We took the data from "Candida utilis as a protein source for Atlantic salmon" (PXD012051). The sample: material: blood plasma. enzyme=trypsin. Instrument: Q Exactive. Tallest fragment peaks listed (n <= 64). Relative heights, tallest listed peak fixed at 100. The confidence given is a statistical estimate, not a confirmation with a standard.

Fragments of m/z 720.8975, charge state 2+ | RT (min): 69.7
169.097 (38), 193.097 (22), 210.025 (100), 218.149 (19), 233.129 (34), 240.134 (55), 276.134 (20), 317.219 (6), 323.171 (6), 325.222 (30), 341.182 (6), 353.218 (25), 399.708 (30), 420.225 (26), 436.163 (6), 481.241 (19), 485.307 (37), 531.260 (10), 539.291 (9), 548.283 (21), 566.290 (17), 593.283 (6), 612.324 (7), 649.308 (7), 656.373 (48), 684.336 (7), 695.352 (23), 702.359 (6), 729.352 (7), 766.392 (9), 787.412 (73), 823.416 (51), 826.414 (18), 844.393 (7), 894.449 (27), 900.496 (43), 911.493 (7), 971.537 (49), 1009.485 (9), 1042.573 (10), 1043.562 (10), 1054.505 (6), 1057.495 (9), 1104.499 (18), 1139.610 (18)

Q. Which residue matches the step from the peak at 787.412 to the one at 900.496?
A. The spacing of 113.084 matches leucine or isoleucine (L/I), whose residue mass is 113.084.

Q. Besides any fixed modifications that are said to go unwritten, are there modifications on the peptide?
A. No modifications to list.

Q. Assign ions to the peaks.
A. y2 +AK at 218.149; y3 +V at 317.219; y5 +PA at 485.307; y7 +GN at 656.373; y8 +M at 787.412; y9 +I at 900.496; y10 +A at 971.537; y11 +A at 1042.573; y13-NH3^2 at 612.324; int(PAA) at 240.134; int(TPAA) at 341.182; int(PAAI) at 353.218

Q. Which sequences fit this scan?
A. LSTPAAIMGNPAVAK, firm

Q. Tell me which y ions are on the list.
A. y2, y3, y5, y7, y8, y9, y10 and y11.

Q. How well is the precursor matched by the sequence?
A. By calculation the m/z is 720.8976, which means an error of -0.1 ppm.

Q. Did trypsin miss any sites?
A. Missed cleavages: none.